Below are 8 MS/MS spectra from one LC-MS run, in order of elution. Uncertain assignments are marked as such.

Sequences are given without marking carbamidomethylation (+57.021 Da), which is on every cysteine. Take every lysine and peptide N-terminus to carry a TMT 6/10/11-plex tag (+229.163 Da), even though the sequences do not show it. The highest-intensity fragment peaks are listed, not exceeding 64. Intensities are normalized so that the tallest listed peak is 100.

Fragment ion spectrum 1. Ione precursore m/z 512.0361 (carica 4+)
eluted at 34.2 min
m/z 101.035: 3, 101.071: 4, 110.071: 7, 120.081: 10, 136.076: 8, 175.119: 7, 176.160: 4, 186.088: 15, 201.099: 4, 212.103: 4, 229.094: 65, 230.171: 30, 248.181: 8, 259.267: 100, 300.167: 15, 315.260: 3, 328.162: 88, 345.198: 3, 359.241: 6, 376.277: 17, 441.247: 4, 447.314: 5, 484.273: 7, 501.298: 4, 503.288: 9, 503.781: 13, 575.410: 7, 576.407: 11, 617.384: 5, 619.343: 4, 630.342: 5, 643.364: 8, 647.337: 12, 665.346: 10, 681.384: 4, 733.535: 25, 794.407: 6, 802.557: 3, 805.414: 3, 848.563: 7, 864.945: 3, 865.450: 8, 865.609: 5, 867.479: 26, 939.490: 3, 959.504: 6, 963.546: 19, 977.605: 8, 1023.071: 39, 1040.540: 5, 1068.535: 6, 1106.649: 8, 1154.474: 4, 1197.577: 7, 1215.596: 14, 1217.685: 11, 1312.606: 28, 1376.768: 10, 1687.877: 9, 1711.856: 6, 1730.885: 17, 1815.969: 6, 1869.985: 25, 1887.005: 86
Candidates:
1. DRYFQEEN[+0.9840]KK [firm, 99%]
Theoretical neutral mass: 2044.1198 Da
Intensity explained: 27%
Peak assignments:
376.277: y1 +K
733.535: y2 +K
848.563: y3 +N[+0.9840]
977.605: y4 +E
1106.649: y5 +E
345.198: b1 +D
501.298: b2 +R
939.490: b5 +YFQ
1068.535: b6 +E
1197.577: b7 +E
1312.606: b8 +N[+0.9840]
1217.685: y6-NH3
484.273: b2-NH3
647.337: b3-NH3
794.407: b4-NH3
1040.540: a6
1023.071: p++
101.071: immonium Q
120.081: immonium F
136.076: immonium Y
230.171: tag ion

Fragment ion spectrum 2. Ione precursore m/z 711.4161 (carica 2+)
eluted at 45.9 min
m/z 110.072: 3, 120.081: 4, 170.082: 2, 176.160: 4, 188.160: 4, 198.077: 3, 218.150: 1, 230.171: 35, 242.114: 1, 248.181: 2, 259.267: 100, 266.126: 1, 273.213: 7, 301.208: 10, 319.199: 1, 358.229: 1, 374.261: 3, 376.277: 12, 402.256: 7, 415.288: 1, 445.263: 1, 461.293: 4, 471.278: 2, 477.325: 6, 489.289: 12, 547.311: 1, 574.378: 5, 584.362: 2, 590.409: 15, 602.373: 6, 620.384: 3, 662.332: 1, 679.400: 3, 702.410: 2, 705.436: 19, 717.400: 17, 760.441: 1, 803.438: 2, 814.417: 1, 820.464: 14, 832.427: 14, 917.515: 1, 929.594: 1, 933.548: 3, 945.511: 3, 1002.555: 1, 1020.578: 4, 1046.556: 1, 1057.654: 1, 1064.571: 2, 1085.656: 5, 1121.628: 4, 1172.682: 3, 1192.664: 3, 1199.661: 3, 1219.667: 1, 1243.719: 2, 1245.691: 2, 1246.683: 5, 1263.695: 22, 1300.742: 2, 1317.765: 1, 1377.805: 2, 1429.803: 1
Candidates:
1. ATSLN[+0.9840]DLTK [firm, 99%]
Theoretical neutral mass: 1420.8179 Da
Intensity explained: 52%
Peak assignments:
376.277: y1 +K
477.325: y2 +T
590.409: y3 +L
705.436: y4 +D
820.464: y5 +N[+0.9840]
933.548: y6 +L
1020.578: y7 +S
1121.628: y8 +T
301.208: b1 +A
402.256: b2 +T
489.289: b3 +S
602.373: b4 +L
717.400: b5 +N[+0.9840]
832.427: b6 +D
945.511: b7 +L
1046.556: b8 +T
803.438: y5-NH3
471.278: b3-H2O
584.362: b4-H2O
814.417: b6-H2O
273.213: a1
374.261: a2
461.293: a3
574.378: a4
917.515: a7
702.410: p-H2O++
230.171: tag ion

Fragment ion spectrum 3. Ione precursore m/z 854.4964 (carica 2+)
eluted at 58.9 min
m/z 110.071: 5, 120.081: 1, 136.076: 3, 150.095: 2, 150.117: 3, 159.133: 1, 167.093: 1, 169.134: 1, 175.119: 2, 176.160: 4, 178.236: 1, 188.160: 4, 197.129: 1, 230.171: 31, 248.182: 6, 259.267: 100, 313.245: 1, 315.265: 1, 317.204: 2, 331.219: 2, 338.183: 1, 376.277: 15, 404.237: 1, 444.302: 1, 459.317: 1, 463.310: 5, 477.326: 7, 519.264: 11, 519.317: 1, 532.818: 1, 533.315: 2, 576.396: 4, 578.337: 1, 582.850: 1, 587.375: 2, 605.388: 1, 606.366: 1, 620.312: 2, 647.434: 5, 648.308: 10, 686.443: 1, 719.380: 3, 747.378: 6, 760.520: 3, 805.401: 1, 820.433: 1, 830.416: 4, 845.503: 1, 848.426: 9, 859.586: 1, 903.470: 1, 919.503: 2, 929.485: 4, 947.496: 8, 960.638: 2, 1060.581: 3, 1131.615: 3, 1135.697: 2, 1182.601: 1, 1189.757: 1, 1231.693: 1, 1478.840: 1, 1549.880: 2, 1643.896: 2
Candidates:
1. SSDEVTVIAVTK selected as M+1 [firm, 99%]
Theoretical neutral mass: 1705.9868 Da
Intensity explained: 44%
Peak assignments:
376.277: y1 +K
477.326: y2 +T
576.396: y3 +V
647.434: y4 +A
760.520: y5 +I
859.586: y6 +V
960.638: y7 +T
317.204: b1 +S
404.237: b2 +S
519.264: b3 +D
648.308: b4 +E
747.378: b5 +V
848.426: b6 +T
947.496: b7 +V
1060.581: b8 +I
1131.615: b9 +A
459.317: y2-H2O
830.416: b6-H2O
929.485: b7-H2O
620.312: a4
719.380: a5
820.433: a6
919.503: a7
230.171: tag ion

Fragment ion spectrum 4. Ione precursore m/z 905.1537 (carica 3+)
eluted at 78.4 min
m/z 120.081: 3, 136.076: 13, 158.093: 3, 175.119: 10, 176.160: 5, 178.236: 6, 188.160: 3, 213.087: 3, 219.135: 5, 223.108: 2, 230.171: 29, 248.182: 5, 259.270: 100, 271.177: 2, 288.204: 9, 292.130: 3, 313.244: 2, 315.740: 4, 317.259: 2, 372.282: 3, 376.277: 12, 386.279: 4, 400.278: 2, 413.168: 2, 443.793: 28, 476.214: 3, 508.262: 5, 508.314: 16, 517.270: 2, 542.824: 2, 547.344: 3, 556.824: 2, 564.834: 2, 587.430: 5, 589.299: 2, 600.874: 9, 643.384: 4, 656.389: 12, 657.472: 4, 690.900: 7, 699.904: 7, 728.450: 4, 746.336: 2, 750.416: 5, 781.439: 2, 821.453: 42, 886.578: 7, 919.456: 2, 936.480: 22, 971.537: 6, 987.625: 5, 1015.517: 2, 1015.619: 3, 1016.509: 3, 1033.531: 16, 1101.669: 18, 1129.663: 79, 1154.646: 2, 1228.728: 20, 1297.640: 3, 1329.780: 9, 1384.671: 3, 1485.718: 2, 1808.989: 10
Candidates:
1. KAIDENVTSYTPN[+0.9840]AGYLELR [firm, 99%]
Theoretical neutral mass: 2712.4376 Da
Intensity explained: 65%
Peak assignments:
175.119: y1 +R
288.204: y2 +L
750.416: y6
821.453: y7 +A
936.480: y8 +N[+0.9840]
1033.531: y9 +P
517.270: y9++
1297.640: y11 +YT
1384.671: y12 +S
1485.718: y13 +T
587.430: b1 +K
386.279: b3++ +AI
886.578: b4 +D
443.793: b4++
1015.619: b5 +E
508.314: b5++
1129.663: b6 +N
1228.728: b7 +V
1329.780: b8 +T
158.093: y1-NH3
271.177: y2-NH3
919.456: y8-NH3
1015.517: y9-H2O
1016.509: y9-NH3
508.262: y9-H2O++
556.824: b6-NH3++
656.389: b8-H2O++
699.904: b9-H2O++
781.439: b10-H2O++
987.625: a5
1101.669: a6
213.087: internal PN[+0.9840]
292.130: internal AGY
136.076: immonium Y
230.171: tag ion

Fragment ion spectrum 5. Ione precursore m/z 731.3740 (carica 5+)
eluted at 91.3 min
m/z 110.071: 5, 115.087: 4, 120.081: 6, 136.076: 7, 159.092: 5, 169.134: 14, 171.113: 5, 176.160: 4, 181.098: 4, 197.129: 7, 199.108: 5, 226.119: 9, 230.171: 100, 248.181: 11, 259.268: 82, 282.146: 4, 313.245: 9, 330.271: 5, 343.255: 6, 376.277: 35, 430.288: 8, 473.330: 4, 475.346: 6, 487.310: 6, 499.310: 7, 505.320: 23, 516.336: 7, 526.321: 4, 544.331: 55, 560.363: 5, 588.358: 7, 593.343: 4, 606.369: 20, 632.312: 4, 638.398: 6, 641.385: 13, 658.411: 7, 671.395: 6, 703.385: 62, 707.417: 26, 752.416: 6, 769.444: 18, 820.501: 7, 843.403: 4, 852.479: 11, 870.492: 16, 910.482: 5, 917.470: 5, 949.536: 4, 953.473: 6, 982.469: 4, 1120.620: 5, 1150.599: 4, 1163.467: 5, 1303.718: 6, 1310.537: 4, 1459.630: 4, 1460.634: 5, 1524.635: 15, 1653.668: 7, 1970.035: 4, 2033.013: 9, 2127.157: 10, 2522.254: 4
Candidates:
1. ISNPQTPVPTTSEM[+15.9949]N[+0.9840]DRDFVNELLTTEK selected as M+1 [tentative, 40%]
2. ISNPQTPVPTTSEM[+15.9949]NDRDFVN[+0.9840]ELLTTEK selected as M+1 [speculative, 35%]
3. ISNPQTPVPTTSEM[+15.9949]N[+0.9840]DRDFVN[+0.9840]ELLTTEK [speculative, 10%]
4. another sequence or form [speculative, 15%]
Peak assignments for the leading candidate:
376.277: y1 +K
505.320: y2 +E
606.369: y3 +T
707.417: y4 +T
820.501: y5 +L
343.255: b1 +I
430.288: b2 +S
544.331: b3 +N
641.385: b4 +P
769.444: b5 +Q
870.492: b6 +T
487.310: y2-H2O
588.358: y3-H2O
2522.254: y20-CH4SO
526.321: b3-H2O
752.416: b5-NH3
852.479: b6-H2O
949.536: b7-H2O
516.336: a3
169.134: internal PV-CO
171.113: internal TP-CO
181.098: internal TP-H2O
197.129: internal PV
199.108: internal TP
226.119: internal PQ
120.081: immonium F
230.171: tag ion

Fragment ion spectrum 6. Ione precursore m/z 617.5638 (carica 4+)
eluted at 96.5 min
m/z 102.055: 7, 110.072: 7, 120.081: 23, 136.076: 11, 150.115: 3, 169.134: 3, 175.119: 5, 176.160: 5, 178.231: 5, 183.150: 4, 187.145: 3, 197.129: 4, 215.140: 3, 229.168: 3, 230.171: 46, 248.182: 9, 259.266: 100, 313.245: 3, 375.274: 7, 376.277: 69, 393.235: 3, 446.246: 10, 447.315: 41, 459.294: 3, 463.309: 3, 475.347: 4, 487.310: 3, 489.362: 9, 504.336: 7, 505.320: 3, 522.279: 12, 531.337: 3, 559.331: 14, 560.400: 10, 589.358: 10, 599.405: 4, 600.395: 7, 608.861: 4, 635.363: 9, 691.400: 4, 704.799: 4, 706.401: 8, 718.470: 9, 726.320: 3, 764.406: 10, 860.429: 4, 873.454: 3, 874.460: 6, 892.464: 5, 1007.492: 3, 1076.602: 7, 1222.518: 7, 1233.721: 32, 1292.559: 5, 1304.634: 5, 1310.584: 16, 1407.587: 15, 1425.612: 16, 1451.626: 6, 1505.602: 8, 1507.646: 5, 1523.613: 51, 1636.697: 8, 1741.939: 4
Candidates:
1. YELEQYEADDIIGTLAK + a calcium ion in place of two protons (+37.947 Da) (site open) [good, 90%]
Peak assignments:
376.277: y1 +K
447.315: y2 +A
560.400: y3 +L
718.470: y5 +GT
393.235: b1 +Y
522.279: b2 +E
635.363: b3 +L
764.406: b4 +E
892.464: b5 +Q
1222.518: b7 +YE[+37.9469]
1523.613: b10 +ADD
1636.697: b11 +I
874.460: b5-H2O
1505.602: b10-H2O
102.055: immonium E
136.076: immonium Y
230.171: tag ion

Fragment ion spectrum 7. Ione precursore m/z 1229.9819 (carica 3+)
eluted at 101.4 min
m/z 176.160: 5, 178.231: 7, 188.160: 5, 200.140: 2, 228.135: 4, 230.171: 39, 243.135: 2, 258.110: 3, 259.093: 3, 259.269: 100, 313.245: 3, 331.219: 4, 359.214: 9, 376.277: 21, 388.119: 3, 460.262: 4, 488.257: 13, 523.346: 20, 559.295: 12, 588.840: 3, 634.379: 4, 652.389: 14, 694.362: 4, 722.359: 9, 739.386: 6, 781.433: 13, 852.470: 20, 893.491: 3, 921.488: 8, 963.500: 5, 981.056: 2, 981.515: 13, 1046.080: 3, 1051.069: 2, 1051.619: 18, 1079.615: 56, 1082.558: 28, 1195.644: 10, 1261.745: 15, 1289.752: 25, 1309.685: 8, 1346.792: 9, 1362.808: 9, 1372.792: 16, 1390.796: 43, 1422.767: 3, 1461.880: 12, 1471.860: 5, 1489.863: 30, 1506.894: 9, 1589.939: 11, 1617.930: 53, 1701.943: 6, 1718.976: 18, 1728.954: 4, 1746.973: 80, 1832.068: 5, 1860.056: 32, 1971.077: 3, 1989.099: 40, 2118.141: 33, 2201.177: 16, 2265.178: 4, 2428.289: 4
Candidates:
1. EEAYKPLTVQELEEM[+15.9949]LNITEAEEFK selected as M+1 [firm, 99%]
Theoretical neutral mass: 3685.9257 Da
Intensity explained: 81%
Peak assignments:
376.277: y1 +K
523.346: y2 +F
652.389: y3 +E
781.433: y4 +E
852.470: y5 +A
981.515: y6 +E
1082.558: y7 +T
1195.644: y8 +I
1309.685: y9 +N
1422.767: y10 +L
359.214: b1 +E
488.257: b2 +E
559.295: b3 +A
722.359: b4 +Y
1079.615: b5 +K
588.840: b6++ +P
1289.752: b7 +L
1390.796: b8 +T
1489.863: b9 +V
1617.930: b10 +Q
1746.973: b11 +E
1860.056: b12 +L
1989.099: b13 +E
2118.141: b14 +E
2265.178: b15 +M[+15.9949]
634.379: y3-H2O
963.500: y6-H2O
1372.792: b8-H2O
1471.860: b9-H2O
1728.954: b11-H2O
1971.077: b13-H2O
1051.069: b14-NH3++
2201.177: b15-CH4SO
331.219: a1
460.262: a2
694.362: a4
1051.619: a5
1362.808: a8
1461.880: a9
1589.939: a10
1718.976: a11
1832.068: a12
200.140: internal VQ-CO
228.135: internal VQ
243.135: internal EL
258.110: internal QE
259.093: internal EE
230.171: tag ion

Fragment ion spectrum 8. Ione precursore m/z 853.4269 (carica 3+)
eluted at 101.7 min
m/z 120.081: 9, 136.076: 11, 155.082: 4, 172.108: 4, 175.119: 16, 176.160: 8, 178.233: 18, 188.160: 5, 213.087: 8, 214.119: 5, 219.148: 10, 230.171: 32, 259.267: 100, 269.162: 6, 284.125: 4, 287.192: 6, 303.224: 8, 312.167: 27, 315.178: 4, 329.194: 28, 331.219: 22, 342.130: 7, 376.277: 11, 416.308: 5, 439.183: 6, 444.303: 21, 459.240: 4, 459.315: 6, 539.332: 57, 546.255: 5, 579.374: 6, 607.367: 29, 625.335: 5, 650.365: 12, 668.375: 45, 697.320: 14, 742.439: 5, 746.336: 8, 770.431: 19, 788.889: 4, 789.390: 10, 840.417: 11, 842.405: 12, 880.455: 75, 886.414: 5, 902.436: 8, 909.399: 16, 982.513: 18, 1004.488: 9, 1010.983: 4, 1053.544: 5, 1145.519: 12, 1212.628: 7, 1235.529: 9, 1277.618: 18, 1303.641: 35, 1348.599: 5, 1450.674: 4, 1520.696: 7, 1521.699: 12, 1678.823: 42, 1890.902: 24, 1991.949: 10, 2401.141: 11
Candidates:
1. TLYYPDAIDFLDPDEPIPGR + a sodium ion in place of a proton (+21.982 Da) (site open) [good, 90%]
Peak assignments:
175.119: y1 +R
329.194: y3 +PG
539.332: y5 +PI
668.375: y6 +E
880.455: y8 +PD
1277.618: y11 +FLD[+21.9819]
788.889: y14++ +AID
331.219: b1 +T
444.303: b2 +L
607.367: b3 +Y
770.431: b4 +Y
982.513: b6 +PD
1053.544: b7 +A
1678.823: b12
1890.902: b14 +PD
312.167: y3-NH3
650.365: y6-H2O
886.414: y16-NH3++
303.224: a1
416.308: a2
579.374: a3
742.439: a4
155.082: internal PG
213.087: internal PD
284.125: internal PDA
342.130: internal PDE
439.183: internal PDEP
120.081: immonium F
136.076: immonium Y
230.171: tag ion

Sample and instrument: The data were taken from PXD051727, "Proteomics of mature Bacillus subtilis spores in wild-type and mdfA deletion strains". Sample source (organism): Bacillus subtilis PY79. Sample details: strain: PY79; material: mature spores; extract: high pH reversed-phase peptide fraction; fraction: 3. The peptides result from digestion with trypsin. Measurements were performed with Orbitrap Fusion as the instrument.